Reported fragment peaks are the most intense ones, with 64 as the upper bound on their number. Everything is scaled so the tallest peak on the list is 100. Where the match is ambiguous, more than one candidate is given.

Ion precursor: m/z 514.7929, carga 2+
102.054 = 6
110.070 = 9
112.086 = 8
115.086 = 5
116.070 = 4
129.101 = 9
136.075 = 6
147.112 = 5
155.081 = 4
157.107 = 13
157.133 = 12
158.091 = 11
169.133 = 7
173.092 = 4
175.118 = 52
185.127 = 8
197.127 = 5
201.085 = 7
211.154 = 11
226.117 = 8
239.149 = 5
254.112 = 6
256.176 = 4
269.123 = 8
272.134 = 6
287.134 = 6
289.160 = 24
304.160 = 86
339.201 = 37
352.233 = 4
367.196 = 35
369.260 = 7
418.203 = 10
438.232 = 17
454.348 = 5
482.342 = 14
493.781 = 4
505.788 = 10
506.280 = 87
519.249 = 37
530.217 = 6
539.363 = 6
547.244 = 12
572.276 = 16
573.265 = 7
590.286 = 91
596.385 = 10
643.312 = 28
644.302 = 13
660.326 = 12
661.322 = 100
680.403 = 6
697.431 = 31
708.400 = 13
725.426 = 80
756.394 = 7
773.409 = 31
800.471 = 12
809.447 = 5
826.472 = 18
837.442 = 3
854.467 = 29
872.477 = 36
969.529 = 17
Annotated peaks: 175.118 is y1 | 304.160 is y2 | 547.244 is y5 | 660.326 is y6 | 773.409 is y7 | 872.477 is y8 | 256.176 is b2 | 369.260 is b3 | 482.342 is b4 | 539.363 is b5 | 596.385 is b6 | 725.426 is b7 | 854.467 is b8 | 157.107 is y1-H2O | 158.091 is y1-NH3 | 287.134 is y2-NH3 | 530.217 is y5-NH3 | 239.149 is b2-NH3 | 352.233 is b3-NH3 | 708.400 is b7-NH3 | 837.442 is b8-NH3 | 454.348 is a4 | 697.431 is a7 | 826.472 is a8 | 505.788 is precursor-H2O++ | 506.280 is precursor-NH3++ | 102.054 is immonium E | 112.086 is immonium R-NH3
Top candidate: RVLIGGEER
ID confidence: near certain, 99%
Other candidates: -
Mods: none
Formula: C43H77N15O14
Calculated mass: 1027.5774 Da
Error: -6.0 ppm
Explained intensity: 51%
Neutral mass: 1027.571 Da
Residues the ladder does not order: none

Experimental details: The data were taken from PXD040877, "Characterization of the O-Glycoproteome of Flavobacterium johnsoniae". Sample organism: Flavobacterium johnsoniae UW101. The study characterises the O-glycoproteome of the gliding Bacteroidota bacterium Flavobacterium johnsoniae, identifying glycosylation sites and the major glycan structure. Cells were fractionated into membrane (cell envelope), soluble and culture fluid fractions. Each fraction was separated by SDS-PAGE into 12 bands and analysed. Digestion was done with trypsin. Instrument | Orbitrap Fusion Lumos.